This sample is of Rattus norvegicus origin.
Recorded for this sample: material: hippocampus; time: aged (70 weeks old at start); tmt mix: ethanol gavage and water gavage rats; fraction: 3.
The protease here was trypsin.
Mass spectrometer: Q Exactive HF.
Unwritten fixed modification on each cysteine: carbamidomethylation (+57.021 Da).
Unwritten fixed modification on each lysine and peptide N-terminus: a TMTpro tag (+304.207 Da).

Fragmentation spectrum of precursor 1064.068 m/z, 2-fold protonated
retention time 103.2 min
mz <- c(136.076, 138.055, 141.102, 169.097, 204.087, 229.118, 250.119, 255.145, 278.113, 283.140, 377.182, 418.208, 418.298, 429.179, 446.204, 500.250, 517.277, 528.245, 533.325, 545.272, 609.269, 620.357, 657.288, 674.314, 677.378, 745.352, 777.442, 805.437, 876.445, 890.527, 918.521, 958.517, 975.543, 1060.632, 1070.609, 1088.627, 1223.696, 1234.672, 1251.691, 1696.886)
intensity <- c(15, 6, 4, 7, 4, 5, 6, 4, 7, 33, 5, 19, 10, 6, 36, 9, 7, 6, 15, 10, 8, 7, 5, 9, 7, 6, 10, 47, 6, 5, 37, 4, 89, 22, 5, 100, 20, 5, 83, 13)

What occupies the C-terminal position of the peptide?
L/I, leucine or isoleucine.

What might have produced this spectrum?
{"LDSGQLGLYPANYVEAI": 0.99}

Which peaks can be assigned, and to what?
1088.627: b(8), 975.543: b(7), 1251.691: b(9), 805.437: b(5), 918.521: b(6), 446.204: int(YPAN), 283.140: int(PAN), 1060.632: a(8), 1223.696: a(9), 136.076: imm(Y), 533.325: b(2), 1696.886: b(13), 545.272: int(PANYV), 418.298: b(1), 777.442: a(5), 674.314: int(PANYVE), 169.097: int(PA), 278.113: int(NY), 620.357: b(3), 677.378: b(4), 876.445: y(8), 250.119: int(NY-CO), 229.118: int(VE), 890.527: a(6), 1234.672: b(9)-NH3, 1070.609: b(8)-H2O, 377.182: int(NYV), 958.517: b(7)-NH3, 141.102: int(PA-CO)

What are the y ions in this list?
y8.

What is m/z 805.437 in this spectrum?
The peak at m/z 805.437 is b(5): the first 5 residues (LDSGQ), charge 1+.

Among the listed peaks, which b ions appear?
b1, b2, b3, b4, b5, b6, b7, b8, b9 and b13.